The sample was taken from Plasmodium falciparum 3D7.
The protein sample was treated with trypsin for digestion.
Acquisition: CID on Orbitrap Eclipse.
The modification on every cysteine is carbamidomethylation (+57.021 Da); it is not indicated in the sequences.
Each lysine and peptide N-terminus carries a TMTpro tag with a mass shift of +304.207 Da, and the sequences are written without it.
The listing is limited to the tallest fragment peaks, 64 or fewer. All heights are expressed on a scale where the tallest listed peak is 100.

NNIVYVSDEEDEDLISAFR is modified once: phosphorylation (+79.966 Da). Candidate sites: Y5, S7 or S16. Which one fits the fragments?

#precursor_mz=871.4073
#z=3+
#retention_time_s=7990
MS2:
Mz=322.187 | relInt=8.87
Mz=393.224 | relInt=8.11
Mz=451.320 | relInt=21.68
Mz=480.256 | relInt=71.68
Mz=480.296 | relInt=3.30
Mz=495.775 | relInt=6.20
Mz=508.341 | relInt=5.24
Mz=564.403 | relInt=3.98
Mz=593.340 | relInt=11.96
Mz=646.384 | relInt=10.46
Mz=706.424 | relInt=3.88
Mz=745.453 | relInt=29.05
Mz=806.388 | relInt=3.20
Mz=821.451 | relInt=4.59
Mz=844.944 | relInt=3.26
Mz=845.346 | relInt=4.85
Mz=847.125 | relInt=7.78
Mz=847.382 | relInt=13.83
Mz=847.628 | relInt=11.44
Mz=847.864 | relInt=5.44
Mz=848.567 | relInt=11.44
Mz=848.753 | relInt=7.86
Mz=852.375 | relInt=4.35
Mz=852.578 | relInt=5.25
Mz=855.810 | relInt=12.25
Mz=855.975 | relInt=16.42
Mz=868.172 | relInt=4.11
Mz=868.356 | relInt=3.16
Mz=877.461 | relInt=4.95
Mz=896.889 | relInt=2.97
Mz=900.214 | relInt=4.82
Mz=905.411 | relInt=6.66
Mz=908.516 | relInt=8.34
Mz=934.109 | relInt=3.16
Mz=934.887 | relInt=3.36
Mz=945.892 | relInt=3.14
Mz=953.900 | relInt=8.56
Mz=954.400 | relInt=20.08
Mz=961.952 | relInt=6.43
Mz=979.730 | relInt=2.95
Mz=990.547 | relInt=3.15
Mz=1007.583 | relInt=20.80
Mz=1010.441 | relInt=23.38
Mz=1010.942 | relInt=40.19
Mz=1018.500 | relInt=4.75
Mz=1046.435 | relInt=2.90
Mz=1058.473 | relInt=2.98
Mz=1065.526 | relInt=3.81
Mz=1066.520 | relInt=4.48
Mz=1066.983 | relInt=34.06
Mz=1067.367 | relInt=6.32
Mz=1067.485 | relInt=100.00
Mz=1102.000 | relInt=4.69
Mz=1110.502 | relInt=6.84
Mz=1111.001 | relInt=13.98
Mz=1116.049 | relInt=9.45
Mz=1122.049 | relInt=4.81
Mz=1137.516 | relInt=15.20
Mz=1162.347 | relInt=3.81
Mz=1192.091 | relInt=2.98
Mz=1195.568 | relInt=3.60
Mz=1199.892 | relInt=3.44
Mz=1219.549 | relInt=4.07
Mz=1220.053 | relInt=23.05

The observation of b5 at 908.516 and b6 at 1007.583 is consistent with S7 and inconsistent with Y5. Evidence: y4 at 480.256, y5 at 593.340 and y7 at 821.451. Fits S7. Does not fit S16. Modification site S7, peptide NNIVYVS[Phospho]DEEDEDLISAFR.

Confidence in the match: 0.98
Fragment assignments: y2 (322.187), y3 (393.224), y4 (480.256), y5 (593.340), b3 (646.384), y6 (706.424), b4 (745.453), y7 (821.451), b5 (908.516), b6 (1007.583), y9 (1065.526), y9 isotope (1066.520)